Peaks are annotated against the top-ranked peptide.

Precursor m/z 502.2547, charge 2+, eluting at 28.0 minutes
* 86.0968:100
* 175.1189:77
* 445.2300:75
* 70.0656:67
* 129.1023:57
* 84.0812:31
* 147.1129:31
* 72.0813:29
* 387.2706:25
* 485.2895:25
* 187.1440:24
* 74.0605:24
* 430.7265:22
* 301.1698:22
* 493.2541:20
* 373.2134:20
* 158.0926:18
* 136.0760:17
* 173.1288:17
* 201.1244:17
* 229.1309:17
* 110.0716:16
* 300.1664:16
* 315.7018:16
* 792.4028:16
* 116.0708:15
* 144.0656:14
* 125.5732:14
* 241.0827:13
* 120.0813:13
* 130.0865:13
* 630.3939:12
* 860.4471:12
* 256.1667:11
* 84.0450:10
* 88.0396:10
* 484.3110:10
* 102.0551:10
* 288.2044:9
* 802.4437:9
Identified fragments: y1 +R (175.1189) | y2 +L (288.2044) | y3 +V (387.2706) | y5 +KD (630.3939) | y5++ (315.7018) | y6++ +D (373.2134) | y7 +D (860.4471) | y7++ (430.7265) | b1 +[Acetyl]-T (144.0656) | y1-NH3 (158.0926) | b2-H2O (241.0827) | a1 (116.0708) | parent-H2O++ (493.2541) | V immonium (72.0813) | T immonium (74.0605) | K-NH3 immonium (84.0812) | L/I immonium (86.0968) | D immonium (88.0396)
Sequence: [Acetyl]-TDDKDVLR
Confidence in the match: secure, 99%
Modified residues: acetylation on the N-terminus | Formula: C41H70N12O17 | Share of listed intensity explained: 48% | Bond coverage: 6 of 7 | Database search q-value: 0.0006 | Organism: Bos taurus | Neutral mass: 1002.495 Da | Order taken from the database: K4-D5

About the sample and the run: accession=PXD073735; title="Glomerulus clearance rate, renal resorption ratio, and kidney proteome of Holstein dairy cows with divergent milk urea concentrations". Material from Bos taurus was analysed. Recorded for this sample: strain: German Holstein; material: kidney cortex and medulla; medium: total mixed ration, 15% crude protein. The peptides result from digestion with trypsin. MS used: Q Exactive HF.